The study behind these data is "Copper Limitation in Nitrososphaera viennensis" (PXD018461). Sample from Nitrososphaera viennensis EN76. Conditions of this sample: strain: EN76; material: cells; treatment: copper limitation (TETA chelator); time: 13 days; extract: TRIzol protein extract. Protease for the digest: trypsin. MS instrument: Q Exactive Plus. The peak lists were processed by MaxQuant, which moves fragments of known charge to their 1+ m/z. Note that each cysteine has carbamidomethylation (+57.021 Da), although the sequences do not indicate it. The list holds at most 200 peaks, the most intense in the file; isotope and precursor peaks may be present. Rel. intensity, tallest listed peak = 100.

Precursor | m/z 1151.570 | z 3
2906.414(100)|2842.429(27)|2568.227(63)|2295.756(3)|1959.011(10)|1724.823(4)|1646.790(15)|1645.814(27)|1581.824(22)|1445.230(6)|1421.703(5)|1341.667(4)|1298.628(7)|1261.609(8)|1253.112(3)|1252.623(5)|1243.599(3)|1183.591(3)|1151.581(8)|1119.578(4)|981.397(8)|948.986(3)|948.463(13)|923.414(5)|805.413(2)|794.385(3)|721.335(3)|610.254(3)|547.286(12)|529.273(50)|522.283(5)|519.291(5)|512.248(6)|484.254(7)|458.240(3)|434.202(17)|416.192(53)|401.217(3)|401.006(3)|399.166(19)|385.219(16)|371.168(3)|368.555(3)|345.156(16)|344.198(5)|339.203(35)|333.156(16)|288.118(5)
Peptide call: ANFTLPQLPYAYDALEPHIDATTM[Oxidation]QIHHTK
Probability correct: 90%
Formula: C156H234N40O47S
Calculated mass: 3451.6871 Da
Cleavages seen: 10 of 29
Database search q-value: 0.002
Stretches of unproven order: A1-F3, P6-L8, P9-D13, A14-E16, P17-I19, A21-I26, H28-K30
Interpreted peaks: 288.118 [internal DAT], 333.156 [b3], 339.203 [internal LPQ], 385.219 [y3], 416.192 [b4-H2O], 434.202 [b4], 519.291 [a5], 522.283 [y4], 529.273 [b5-H2O], 547.286 [b5], 610.254 [internal PYAYD], 1183.591 [y10], 1298.628 [y11], 1581.824 [y14-CH4SO], 1645.814 [y14], 1959.011 [y17], 2568.227 [y22], 2842.429 [y25-CH4SO], 2906.414 [y25]